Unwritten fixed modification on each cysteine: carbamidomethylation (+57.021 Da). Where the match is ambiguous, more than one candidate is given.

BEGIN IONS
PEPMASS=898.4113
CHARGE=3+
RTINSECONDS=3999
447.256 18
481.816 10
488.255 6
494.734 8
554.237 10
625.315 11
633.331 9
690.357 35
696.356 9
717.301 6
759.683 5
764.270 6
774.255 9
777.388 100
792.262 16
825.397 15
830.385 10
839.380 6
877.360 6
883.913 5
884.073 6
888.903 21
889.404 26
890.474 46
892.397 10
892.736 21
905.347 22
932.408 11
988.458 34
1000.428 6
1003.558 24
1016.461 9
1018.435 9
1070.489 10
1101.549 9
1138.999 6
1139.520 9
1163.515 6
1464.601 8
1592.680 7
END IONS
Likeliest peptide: [+42.0106]-TCLHYLGEFGEDQIYEAHQQGR
Confidence: 99%
PTMs: acetylation on the N-terminus | Chemical formula: C117H169N33O39S | Precursor mass error: +5.4 ppm | Cleavages seen: 13 of 21 | Order taken from the database: T1-L3, G7-E8, G10-D12, Q19-R22
Peaks accounted for:
488.255	y4
494.734	y8²⁺
554.237	b4
625.315	y5
696.356	y6
717.301	b5
759.683	y19³⁺
825.397	y7
830.385	b6
839.380	y14²⁺
892.397	p-H2O³⁺
892.736	p-NH3³⁺
932.408	y16²⁺
988.458	y8
1016.461	b8
1070.489	y18²⁺
1101.549	y9
1138.999	y19²⁺
1163.515	b9
1464.601	b12
1592.680	b13

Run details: The sample was obtained from Homo sapiens. The peptides come from proteins digested with trypsin. Method used for fragmentation: HCD.